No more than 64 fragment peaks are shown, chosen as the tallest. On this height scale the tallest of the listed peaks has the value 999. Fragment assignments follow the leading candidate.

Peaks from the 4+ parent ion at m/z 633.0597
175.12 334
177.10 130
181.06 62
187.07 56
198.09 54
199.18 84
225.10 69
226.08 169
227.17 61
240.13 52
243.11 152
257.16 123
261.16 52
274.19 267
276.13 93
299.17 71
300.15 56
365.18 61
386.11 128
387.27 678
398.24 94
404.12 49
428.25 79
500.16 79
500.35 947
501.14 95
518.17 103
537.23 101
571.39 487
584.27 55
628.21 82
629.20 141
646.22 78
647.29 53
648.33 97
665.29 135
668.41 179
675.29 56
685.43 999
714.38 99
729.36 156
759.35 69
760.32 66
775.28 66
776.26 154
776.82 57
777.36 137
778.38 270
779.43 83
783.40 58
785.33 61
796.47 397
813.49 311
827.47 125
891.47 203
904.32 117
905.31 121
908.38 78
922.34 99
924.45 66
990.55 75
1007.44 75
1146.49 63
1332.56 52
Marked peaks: {"175.12": "y1 +R", "274.19": "y2 +V", "387.27": "y3 +I", "500.35": "y4 +L", "571.39": "y5 +A", "685.43": "y6 +N", "813.49": "y7 +Q", "243.11": "b2 +QN", "518.17": "b4 +C(cam)D", "646.22": "b5 +Q", "922.34": "b7 +FE", "675.29": "b11++", "785.33": "b13++ +YG", "257.16": "y2-NH3", "668.41": "y6-NH3", "796.47": "y7-NH3", "225.10": "b2-H2O", "226.08": "b2-NH3", "386.11": "b3-NH3", "500.16": "b4-H2O", "501.14": "b4-NH3", "628.21": "b5-H2O", "629.20": "b5-NH3", "775.28": "b6-H2O", "904.32": "b7-H2O", "905.31": "b7-NH3", "1146.49": "b9-NH3", "1332.56": "b11-NH3", "776.82": "b13-NH3++", "187.07": "internal GE", "199.18": "internal LI-CO", "227.17": "internal LI", "276.13": "internal QF", "299.17": "internal NAL", "300.15": "internal LGE", "404.12": "internal C(cam)DQ", "428.25": "internal EKLG"}
Rank 1: QNC(cam)DQFEKLGEYGFQNALIVR (near certain)
Elemental formula: C111H169N31O35S
Calculated mass: 2528.2118 Da
Bonds covered: 13 of 20
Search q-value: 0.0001
Protein's organism: Bos taurus

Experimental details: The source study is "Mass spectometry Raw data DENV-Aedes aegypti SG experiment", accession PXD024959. Species listed for the study: Aedes aegypti and Dengue virus. The digestion used trypsin.